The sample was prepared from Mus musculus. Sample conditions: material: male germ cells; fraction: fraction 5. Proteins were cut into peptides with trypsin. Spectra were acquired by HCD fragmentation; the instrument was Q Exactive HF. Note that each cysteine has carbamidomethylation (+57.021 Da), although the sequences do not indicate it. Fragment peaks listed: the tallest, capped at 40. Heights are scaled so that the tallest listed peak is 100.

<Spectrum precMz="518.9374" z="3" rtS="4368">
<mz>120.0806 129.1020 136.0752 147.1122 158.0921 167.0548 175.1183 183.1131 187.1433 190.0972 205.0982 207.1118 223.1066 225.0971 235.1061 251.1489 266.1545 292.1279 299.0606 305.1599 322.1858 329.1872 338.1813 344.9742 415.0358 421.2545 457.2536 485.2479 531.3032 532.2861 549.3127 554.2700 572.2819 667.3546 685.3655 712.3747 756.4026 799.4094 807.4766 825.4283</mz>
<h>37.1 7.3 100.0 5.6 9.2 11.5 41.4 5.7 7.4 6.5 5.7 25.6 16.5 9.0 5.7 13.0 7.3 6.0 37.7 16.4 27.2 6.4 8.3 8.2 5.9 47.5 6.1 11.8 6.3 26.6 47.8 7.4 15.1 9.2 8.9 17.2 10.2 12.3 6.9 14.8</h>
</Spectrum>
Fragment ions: 136.0752 imm(Y) | 549.3127 y4 | 421.2545 y3 | 175.1183 y1 | 120.0806 imm(F) | 322.1858 y2 | 532.2861 y4-NH3 | 207.1118 a2 | 712.3747 y5 | 305.1599 y2-NH3 | 572.2819 b5 | 825.4283 b8-H2O | 251.1489 internal LH | 799.4094 y6 | 485.2479 b4 | 756.4026 b7 | 667.3546 b6-H2O | 158.0921 y1-NH3 | 225.0971 internal HS | 685.3655 b6 | 338.1813 internal LHS | 554.2700 b5-H2O | 531.3032 y4-H2O | 457.2536 a4 | 292.1279 internal YQ | 235.1061 b2
Top hit: SFLHSLASYQVFR (firm)
Molecular formula: C73H107N19O19
Monoisotopic mass: 1553.7991 Da
Precursor mass error: -5.6 ppm
Intensity explained: 80%
Bonds covered: 10 of 12
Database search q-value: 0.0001
Source protein: DNA damage-binding protein 2 (Ddb2, Q99J79)
Location: 93-105
Protein's organism: Mus musculus
Precursor neutral mass: 1553.790 Da
Residues whose order the peaks leave open: S1-F2, L3-H4